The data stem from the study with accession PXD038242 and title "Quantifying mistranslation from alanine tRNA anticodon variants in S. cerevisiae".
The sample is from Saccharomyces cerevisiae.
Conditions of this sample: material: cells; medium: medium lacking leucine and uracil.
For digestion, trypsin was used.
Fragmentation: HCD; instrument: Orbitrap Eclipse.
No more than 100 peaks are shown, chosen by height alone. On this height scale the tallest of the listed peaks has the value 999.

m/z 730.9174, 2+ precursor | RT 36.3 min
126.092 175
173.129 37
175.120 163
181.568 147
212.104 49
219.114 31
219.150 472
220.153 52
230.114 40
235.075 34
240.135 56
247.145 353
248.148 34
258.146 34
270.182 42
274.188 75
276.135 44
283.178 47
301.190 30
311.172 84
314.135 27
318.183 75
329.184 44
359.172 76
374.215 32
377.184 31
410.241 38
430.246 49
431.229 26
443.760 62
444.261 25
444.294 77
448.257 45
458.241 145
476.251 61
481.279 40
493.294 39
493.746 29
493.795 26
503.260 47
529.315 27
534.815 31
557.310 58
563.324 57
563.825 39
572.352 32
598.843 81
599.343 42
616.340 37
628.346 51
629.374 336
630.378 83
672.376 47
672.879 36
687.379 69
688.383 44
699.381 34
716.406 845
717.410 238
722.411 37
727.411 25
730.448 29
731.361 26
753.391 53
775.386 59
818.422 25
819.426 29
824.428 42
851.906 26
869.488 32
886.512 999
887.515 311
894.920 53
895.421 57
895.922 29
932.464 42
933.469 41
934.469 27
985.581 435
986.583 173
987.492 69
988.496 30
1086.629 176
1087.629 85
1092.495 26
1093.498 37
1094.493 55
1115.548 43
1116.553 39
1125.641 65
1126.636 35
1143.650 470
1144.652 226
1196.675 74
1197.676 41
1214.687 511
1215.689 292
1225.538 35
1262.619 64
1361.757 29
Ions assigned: immonium K(ac)-NH3 (126.092), y1 (175.120), internal AGT-H2O (212.104), internal FA (219.114), a2 (219.150), a2 iso1 (220.153), internal AGT (230.114), internal K[+42.0106]S-H2O (240.135), b2 (247.145), b2 iso1 (248.148), internal K[+42.0106]S (258.146), internal VK[+42.0106] (270.182), y2 (274.188), internal FAG (276.135), b3 (318.183), internal AGTV (329.184), internal FAGT (377.184), y7^2 (443.760), y7^2 iso1 (444.261), y3 (444.294), a5 (448.257), b5-H2O (458.241), b5 (476.251), y8^2 (493.294), y8^2 iso1 (493.795), y9-H2O^2 (534.815), b6-H2O (557.310), y10-H2O^2 (563.324), y10-H2O^2 iso1 (563.825), y4 (572.352), y11-H2O^2 (598.843), y11-H2O^2 iso1 (599.343), y5 (629.374), y5 iso1 (630.378), y12-H2O^2 (672.376), y12-H2O^2 iso1 (672.879), y6-NH3 (699.381), y6 (716.406), y6 iso1 (717.410), b7-H2O (727.411), y7-NH3 (869.488), y7 (886.512), y7 iso1 (887.515), y8 (985.581), y8 iso1 (986.583), y9 (1086.629), y9 iso1 (1087.629), y10-H2O (1125.641), y10-H2O iso1 (1126.636), y10 (1143.650), y10 iso1 (1144.652), y11-H2O (1196.675), y11-H2O iso1 (1197.676), y11 (1214.687), y11 iso1 (1215.689), y12 (1361.757)
Assignment: VFAGTVK[+42.0106]SGQK[+42.0106]VR
Conf.: probable, 90%
Molecular formula: C65H109N19O19
Monoisotopic mass: 1459.8147 Da
Error: +3.8 ppm
Protein match: Elongation factor 2 (EFT1, P32324)
Location: 400-412
Species: Saccharomyces cerevisiae
Precursor neutral mass: 1459.820 Da
Order taken from the database: none